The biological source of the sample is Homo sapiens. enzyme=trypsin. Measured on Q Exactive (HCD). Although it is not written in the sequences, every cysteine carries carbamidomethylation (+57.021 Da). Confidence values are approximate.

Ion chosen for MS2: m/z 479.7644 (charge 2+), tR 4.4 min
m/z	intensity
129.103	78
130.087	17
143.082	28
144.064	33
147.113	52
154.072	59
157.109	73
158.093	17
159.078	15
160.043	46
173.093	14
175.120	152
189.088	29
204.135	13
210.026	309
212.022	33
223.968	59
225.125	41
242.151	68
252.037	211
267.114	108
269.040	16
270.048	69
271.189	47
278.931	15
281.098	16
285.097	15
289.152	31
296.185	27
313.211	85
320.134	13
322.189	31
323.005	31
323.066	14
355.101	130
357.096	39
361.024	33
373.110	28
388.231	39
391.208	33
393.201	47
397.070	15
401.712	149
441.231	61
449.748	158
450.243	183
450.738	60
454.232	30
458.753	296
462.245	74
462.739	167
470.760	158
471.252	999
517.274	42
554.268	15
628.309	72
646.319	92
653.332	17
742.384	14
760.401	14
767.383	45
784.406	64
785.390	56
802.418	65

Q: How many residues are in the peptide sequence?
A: Residues: 7.

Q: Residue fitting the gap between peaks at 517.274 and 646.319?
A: The distance between the peaks is 129.045, which fits the residue mass of glutamate (E), 129.043.

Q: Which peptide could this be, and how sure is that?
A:
- RREEVNR: 98%

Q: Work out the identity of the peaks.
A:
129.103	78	?
130.087	17	?
143.082	28	?
144.064	33	?
147.113	52	?
154.072	59	?
157.109	73	y1-H2O
158.093	17	y1-NH3
159.078	15	?
160.043	46	?
173.093	14	?
175.120	152	y1
189.088	29	?
204.135	13	?
210.026	309	?
212.022	33	?
223.968	59	?
225.125	41	?
242.151	68	?
252.037	211	?
267.114	108	?
269.040	16	?
270.048	69	?
271.189	47	?
278.931	15	?
281.098	16	?
285.097	15	?
289.152	31	?
296.185	27	b2-NH3
313.211	85	b2
320.134	13	?
322.189	31	?
323.005	31	?
323.066	14	?
355.101	130	?
357.096	39	?
361.024	33	?
373.110	28	?
388.231	39	y3
391.208	33	?
393.201	47	y6-NH3++
397.070	15	?
401.712	149	y6++
441.231	61	?
449.748	158	?
450.243	183	?
450.738	60	?
454.232	30	?
458.753	296	?
462.245	74	?
462.739	167	?
470.760	158	precursor-H2O++
471.252	999	precursor-NH3++
517.274	42	y4
554.268	15	b4-NH3
628.309	72	y5-H2O
646.319	92	y5
653.332	17	b5-NH3
742.384	14	?
760.401	14	?
767.383	45	b6-NH3
784.406	64	b6
785.390	56	y6-NH3
802.418	65	y6

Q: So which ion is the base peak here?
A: The peak at m/z 471.252 is assigned to precursor-NH3++, which represents the whole peptide after loss of ammonia.

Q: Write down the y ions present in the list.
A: y1, y3, y4, y5 and y6.